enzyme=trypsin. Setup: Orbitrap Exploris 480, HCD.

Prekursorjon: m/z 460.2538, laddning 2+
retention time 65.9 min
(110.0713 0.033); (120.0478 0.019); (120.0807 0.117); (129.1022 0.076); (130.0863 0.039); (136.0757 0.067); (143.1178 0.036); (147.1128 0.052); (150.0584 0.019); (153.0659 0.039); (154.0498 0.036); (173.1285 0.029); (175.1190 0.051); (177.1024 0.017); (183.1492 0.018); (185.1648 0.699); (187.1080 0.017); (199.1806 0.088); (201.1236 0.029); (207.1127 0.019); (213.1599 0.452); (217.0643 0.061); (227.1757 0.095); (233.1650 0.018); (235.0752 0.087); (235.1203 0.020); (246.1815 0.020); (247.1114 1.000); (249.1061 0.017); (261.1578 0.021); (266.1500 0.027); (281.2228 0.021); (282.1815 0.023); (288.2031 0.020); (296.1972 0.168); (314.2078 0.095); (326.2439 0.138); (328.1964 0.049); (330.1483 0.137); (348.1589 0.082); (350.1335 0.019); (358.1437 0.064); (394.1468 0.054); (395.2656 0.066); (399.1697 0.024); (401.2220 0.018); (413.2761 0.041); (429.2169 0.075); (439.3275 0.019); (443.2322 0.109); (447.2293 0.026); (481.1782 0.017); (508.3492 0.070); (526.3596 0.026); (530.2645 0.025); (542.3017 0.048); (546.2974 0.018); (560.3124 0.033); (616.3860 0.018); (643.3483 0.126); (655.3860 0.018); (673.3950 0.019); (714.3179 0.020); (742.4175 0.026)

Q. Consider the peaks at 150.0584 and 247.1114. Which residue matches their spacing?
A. The match is proline (P): gap 97.0530, residue mass 97.0528.

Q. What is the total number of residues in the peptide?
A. 8 residues long.

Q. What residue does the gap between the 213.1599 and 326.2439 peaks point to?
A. The difference is 113.0840, which corresponds to leucine or isoleucine (L/I), residue mass 113.0841.

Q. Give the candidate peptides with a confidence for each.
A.
1) IVILSM[Oxidation]PM	near certain

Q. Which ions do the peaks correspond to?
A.
ion	m/z
y1	150.0584
internal LS-CO	173.1285
a2	185.1648
internal IL-CO	199.1806
internal LS	201.1236
b2	213.1599
internal SM[Oxidation]-H2O	217.0643
internal IL	227.1757
internal SM[Oxidation]	235.0752
y2	247.1114
internal ILS-H2O	296.1972
internal ILS	314.2078
b3	326.2439
y3-CH4SO	330.1483
internal LSM[Oxidation]	348.1589
y3	394.1468
internal VILS	413.2761
b4	439.3275
y4	481.1782
b5-H2O	508.3492
b5	526.3596
y5-CH4SO	530.2645
y6-CH4SO	643.3483
b6-H2O	655.3860
b6	673.3950
y7-CH4SO	742.4175

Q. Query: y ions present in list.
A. y1, y2, y3 and y4.